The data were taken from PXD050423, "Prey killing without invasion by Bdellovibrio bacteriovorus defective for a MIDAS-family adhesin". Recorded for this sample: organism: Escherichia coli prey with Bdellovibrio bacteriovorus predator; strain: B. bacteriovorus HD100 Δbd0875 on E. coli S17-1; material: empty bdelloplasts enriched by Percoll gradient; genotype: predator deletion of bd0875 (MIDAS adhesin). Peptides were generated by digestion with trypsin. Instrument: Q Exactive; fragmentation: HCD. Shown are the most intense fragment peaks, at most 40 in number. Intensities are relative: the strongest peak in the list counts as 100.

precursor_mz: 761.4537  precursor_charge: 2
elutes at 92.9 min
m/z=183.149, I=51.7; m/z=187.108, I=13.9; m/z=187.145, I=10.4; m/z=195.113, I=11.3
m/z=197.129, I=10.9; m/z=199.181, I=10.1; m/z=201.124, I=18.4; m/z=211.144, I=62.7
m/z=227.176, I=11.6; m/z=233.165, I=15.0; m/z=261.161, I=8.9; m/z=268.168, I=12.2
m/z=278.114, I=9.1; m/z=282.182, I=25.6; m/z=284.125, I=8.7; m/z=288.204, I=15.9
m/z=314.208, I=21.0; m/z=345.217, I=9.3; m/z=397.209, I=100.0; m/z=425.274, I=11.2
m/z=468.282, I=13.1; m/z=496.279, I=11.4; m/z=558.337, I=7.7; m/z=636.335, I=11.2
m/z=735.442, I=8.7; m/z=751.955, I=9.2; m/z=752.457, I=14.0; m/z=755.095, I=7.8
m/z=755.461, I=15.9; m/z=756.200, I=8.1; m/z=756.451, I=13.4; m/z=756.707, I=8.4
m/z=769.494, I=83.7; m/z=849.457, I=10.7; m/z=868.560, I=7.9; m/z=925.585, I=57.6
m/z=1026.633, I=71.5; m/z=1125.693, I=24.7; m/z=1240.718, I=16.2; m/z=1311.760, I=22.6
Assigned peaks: 769.494 -> y7 | 868.560 -> y8 +V | 925.585 -> y9 +G | 1026.633 -> y10 +T | 1125.693 -> y11 +V | 1240.718 -> y12 +D | 1311.760 -> y13 +A | 211.144 -> b2 +[+26.0157]-LA | 282.182 -> b3 +A | 397.209 -> b4 +D | 496.279 -> b5 +V | 636.335 -> b7-H2O | 183.149 -> a2 | 468.282 -> a5 | 752.457 -> precursor-H2O++ | 197.129 -> VP internal | 199.181 -> LL-CO internal | 201.124 -> VT internal | 227.176 -> LL internal | 425.274 -> PTLL internal
Call: [+26.0157]-LAADVTGVPTLLVAR
Posterior probability: 85%
Alternatives: other [15%]
Explained intensity: 74%
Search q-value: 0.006
Measured neutral mass: 1520.893 Da
Order not shown by the fragments: L1-A2, P9-R15